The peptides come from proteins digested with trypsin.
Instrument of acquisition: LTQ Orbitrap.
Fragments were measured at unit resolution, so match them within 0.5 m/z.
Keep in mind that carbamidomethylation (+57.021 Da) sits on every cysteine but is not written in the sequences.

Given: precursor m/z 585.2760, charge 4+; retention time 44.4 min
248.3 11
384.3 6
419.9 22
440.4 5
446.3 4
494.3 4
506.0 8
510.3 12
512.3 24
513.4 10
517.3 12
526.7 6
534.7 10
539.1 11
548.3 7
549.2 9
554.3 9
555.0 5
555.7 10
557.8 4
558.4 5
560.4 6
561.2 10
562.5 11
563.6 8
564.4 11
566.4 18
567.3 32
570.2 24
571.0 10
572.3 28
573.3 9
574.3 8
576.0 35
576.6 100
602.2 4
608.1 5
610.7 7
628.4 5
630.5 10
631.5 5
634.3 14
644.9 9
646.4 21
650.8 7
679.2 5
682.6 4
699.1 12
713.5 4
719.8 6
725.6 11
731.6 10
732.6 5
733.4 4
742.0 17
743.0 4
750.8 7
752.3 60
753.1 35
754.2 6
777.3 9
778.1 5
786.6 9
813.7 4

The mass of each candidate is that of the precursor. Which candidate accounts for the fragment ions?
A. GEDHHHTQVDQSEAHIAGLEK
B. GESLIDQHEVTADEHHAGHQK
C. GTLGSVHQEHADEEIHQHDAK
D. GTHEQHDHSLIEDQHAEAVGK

GEDHHHTQVDQSEAHIAGLEK, choice A. Tally of matched b and y ions: 18 for A, 5 for B, 3 for C and 8 for D.

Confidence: very high
Peak annotations: 419.9 (y(8)^2+); 446.3 (y(4)); 517.3 (y(5)); 576.0 (b(5)); 630.5 (y(6)); 699.1 (y(13)^2+); 713.5 (b(6)); 731.6 (b(20)^3+); 742.0 (b(13)-18^2+); 786.6 (b(14)^2+)